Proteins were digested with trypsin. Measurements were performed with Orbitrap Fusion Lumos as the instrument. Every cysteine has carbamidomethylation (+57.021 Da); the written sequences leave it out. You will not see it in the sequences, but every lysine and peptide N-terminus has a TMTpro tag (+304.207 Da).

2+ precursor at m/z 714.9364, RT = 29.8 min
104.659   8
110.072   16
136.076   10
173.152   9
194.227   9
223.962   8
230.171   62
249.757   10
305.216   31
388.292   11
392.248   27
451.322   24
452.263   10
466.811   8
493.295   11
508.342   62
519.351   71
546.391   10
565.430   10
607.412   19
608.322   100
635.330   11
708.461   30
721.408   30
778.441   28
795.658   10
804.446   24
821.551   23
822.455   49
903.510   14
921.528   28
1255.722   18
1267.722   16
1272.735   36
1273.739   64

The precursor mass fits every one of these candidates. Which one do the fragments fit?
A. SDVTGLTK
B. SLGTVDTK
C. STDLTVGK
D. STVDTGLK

C
b and y ions that find a matching peak: 2 for A, 2 for B, 11 for C and 3 for D.

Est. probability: 99%
Peaks accounted for: whole tag (305.22), b1+ (392.25), y1+ (451.32), b2+ (493.30), y2+ (508.34), y3+ (607.41), b3+ (608.32), y4+ (708.46), b4+ (721.41), b5-H2O+ (804.45), y5+ (821.55), b5+ (822.46), b6-H2O+ (903.51), b6+ (921.53)